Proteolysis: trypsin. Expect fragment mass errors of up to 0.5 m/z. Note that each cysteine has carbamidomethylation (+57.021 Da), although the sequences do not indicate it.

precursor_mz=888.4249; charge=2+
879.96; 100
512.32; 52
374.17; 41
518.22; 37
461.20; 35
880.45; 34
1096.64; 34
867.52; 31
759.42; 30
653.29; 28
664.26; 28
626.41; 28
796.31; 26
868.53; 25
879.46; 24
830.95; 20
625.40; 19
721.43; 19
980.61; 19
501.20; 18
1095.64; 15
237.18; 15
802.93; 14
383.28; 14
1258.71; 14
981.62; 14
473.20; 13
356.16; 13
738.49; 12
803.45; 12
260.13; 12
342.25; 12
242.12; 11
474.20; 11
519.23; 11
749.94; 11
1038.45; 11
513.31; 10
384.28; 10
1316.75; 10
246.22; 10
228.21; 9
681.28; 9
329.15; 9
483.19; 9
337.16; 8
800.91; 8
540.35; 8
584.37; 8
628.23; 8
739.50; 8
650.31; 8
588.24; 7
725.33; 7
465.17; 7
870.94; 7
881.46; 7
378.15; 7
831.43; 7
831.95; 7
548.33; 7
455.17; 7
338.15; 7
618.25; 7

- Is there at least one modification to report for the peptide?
  Nope.

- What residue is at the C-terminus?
  Lysine, written K.

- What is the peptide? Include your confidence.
  DGSNSGYDLELIEHVK
ID confidence: secure

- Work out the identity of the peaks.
  228.21 = y2-H2O | 242.12 = b3-H2O | 246.22 = y2 | 260.13 = b3 | 356.16 = b4-H2O | 374.17 = b4 | 383.28 = y3 | 461.20 = b5 | 501.20 = b6-NH3 | 512.32 = y4 | 513.31 = y4 isotope | 518.22 = b6 | 519.23 = b6 isotope | 548.33 = y9^2+ | 625.40 = y5 | 653.29 = a7 | 664.26 = b7-NH3 | 681.28 = b7 | 721.43 = y6-NH3 | 738.49 = y6 | 796.31 = b8 | 830.95 = y15^2+ | 867.52 = y7 | 879.46 = parent-H2O^2+ | 980.61 = y8 | 981.62 = y8 isotope | 1038.45 = b10 | 1095.64 = y9 | 1258.71 = y10